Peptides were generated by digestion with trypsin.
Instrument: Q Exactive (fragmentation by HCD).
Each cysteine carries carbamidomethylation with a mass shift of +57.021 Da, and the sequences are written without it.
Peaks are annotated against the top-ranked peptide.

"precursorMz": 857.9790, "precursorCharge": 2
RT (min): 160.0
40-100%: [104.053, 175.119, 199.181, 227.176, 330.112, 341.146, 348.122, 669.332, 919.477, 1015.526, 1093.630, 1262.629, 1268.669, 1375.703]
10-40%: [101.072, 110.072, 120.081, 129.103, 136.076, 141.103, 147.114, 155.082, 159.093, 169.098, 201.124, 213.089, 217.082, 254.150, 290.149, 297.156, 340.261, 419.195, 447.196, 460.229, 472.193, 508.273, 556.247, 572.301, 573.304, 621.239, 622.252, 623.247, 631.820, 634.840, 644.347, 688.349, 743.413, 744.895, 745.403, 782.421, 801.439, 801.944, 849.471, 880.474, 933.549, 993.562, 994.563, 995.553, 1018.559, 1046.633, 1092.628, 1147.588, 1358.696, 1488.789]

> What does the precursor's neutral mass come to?
Applying (m/z − 1.00728) × 2 yields 1713.943 Da.

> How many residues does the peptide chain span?
Residues: 14.

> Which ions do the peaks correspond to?
175.119 = y1, 290.149 = y2, 419.195 = y3, 556.247 = y4, 669.332 = y5, 782.421 = y6, 919.477 = y7, 1018.559 = y8, 1147.588 = y9, 1262.629 = y10, 631.820 = y10++, 1375.703 = y11, 688.349 = y11++, 1488.789 = y12, 744.895 = y12++, 801.439 = y13++, 227.176 = b2, 340.261 = b3, 933.549 = b8, 1046.633 = b9, 1358.696 = y11-NH3, 199.181 = a2, 849.471 = parent-NH3++, 110.072 = H immonium, 745.403 = y12++ iso1, 801.944 = y13++ iso1

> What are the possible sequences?
#1 LLILDEVHLLHEDR: confident, 99%

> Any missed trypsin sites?
No.